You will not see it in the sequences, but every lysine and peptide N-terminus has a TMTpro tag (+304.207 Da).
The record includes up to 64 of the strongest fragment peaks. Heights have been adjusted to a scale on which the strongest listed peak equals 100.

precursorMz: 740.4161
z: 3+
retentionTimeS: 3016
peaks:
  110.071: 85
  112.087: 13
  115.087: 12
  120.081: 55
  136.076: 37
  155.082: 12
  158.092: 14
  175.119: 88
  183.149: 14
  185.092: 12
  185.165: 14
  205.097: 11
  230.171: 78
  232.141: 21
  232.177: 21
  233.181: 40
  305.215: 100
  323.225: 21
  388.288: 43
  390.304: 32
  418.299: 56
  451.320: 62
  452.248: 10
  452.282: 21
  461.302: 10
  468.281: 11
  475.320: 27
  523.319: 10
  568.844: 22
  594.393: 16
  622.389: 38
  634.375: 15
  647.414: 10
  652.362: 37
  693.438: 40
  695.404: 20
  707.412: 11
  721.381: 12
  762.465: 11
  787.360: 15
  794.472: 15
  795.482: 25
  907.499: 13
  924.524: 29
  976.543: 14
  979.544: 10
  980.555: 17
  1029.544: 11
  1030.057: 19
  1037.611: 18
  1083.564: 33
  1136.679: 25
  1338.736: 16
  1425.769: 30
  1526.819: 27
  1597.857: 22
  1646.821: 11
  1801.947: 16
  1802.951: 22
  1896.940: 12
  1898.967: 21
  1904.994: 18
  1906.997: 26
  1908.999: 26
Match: LGFATSSDVIEMKGR [confident, 99%]
Formula: C85[13C]14H165N21[15N]4O29S; Monoisotopic mass: 2218.2277 Da; Precursor mass error: -0.5 ppm; Explained intensity: 48%; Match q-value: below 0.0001; Protein: Exosome RNA helicase MTR4 (MTREX, P42285); Organism: Homo sapiens; Observed mass: 2218.226 Da; Stretches of unproven order: S7-D8, M12-K13
Annotation: 112.087 [imm R-NH3]; 120.081 [imm F]; 158.092 [y1-NH3]; 175.119 [y1]; 205.097 [internal GF]; 232.141 [y2]; 305.215 [whole tag]; 390.304 [a1]; 418.299 [b1]; 475.320 [b2]; 568.844 [y7++]; 594.393 [a3]; 622.389 [b3]; 647.414 [y3-NH3]; 794.472 [b5]; 795.482 [y4]; 907.499 [y5-NH3]; 924.524 [y5]; 1037.611 [y6]; 1083.564 [b8]; 1136.679 [y7]; 1338.736 [y9]; 1425.769 [y10]; 1526.819 [y11]; 1597.857 [y12]; 1801.947 [y14]; 1802.951 [y14 isotope]

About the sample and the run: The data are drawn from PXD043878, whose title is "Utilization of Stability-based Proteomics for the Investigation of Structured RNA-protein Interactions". The biological material was derived from Homo sapiens. Sample details: strain: LNCaP; material: nuclear lysate. Digest: trypsin. Instrument: Orbitrap Exploris 480 (fragmentation by HCD).